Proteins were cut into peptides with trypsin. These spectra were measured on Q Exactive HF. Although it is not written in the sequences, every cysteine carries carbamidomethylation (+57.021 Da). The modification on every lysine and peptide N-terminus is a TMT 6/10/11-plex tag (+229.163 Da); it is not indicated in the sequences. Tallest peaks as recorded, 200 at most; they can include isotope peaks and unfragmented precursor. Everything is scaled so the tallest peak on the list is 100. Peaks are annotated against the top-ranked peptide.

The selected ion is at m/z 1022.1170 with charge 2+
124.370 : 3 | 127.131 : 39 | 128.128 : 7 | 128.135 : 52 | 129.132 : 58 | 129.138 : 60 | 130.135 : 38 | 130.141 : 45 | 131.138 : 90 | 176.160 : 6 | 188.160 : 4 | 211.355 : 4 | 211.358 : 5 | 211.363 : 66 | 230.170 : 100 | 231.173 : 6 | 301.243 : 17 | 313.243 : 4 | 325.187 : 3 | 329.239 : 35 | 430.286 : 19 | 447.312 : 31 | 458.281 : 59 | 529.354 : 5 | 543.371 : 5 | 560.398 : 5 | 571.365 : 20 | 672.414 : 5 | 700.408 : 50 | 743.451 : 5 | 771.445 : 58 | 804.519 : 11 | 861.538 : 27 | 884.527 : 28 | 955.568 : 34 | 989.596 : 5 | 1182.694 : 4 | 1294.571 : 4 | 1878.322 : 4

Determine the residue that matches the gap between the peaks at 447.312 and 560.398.
The gap comes to 113.086. The residue that fits is leucine or isoleucine (L/I), residue mass 113.084.

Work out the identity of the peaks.
  230.170 cleaved tag
  131.138 reporter
  129.138 reporter
  458.281 b2
  771.445 b5
  129.132 reporter
  128.135 reporter
  700.408 b4
  130.141 reporter
  127.131 reporter
  130.135 reporter
  329.239 b1
  955.568 b7
  447.312 y2
  884.527 b6
  861.538 y6
  571.365 b3
  430.286 a2
  301.243 a1
  804.519 y5
  128.128 reporter
  231.173 cleaved tag M+1
  672.414 y11^2
  743.451 a5
  560.398 y3
  989.596 y7
  543.371 a3
  1182.694 b9

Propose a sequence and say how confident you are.
VEIEAIAVQGPFIKA (99%)

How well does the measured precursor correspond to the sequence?
The calculated m/z comes out at 1022.1164, for an error of +0.6 ppm.

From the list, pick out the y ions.
y2, y3, y5, y6, y7 and y11.